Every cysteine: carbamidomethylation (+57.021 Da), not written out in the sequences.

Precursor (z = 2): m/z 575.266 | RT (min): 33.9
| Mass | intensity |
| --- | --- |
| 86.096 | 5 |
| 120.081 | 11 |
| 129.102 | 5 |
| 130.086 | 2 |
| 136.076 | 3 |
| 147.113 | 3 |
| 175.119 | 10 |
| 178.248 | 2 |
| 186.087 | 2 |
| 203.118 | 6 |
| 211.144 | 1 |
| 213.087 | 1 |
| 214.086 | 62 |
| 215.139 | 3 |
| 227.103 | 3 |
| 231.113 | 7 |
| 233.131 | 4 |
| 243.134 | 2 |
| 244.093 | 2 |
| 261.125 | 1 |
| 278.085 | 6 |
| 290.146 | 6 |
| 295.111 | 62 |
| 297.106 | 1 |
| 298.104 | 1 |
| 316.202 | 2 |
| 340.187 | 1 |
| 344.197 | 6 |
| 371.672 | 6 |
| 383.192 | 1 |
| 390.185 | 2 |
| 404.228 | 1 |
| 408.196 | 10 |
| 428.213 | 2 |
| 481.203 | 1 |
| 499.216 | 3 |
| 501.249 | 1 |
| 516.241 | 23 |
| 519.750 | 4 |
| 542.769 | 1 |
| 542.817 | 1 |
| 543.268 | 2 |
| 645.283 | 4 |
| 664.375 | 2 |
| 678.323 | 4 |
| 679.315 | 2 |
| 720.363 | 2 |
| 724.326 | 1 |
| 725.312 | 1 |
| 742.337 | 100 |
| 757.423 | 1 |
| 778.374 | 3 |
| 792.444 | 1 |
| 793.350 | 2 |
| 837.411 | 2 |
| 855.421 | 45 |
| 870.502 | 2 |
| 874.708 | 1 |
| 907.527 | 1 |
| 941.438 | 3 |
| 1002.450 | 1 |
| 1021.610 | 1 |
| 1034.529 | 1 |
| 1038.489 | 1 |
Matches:
- FM(+15.99)LPEPEDR - 0.99
From protein: Phosphoribosylformylglycinamidine synthase (purL, A0A2G8IAN7); Position in protein: 1162-1170; Species: Prevotella intermedia; Measured neutral mass: 1148.517 Da; Residues whose order the peaks leave open: P6-E7
Ions assigned:
175.12  y1
290.15  y2
516.24  y4
645.28  y5
742.34  y6
371.67  y6²⁺
855.42  y7
428.21  y7²⁺
1002.45  y8
295.11  b2
408.20  b3
499.22  y4-NH3
724.33  y6-H2O
725.31  y6-NH3
837.41  y7-H2O
231.11  b2-CH4SO
344.20  b3-CH4SO
390.19  b3-H2O
543.27  precursor-CH4SO²⁺
211.14  internal LP
227.10  internal PE
233.13  internal M(+15.99)L-CO
261.13  internal M(+15.99)L
340.19  internal LPE
86.10  immonium L/I
120.08  immonium F

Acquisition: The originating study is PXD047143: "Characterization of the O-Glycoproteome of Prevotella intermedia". Biological source: Prevotella intermedia ATCC 25611 = DSM 20706. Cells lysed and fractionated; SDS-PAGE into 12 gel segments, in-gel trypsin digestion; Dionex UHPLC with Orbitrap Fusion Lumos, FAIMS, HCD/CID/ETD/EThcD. Conditions of this sample: strain: ATCC 25611. Protease for the digest: trypsin. Mass spectrometer used: Orbitrap Fusion Lumos.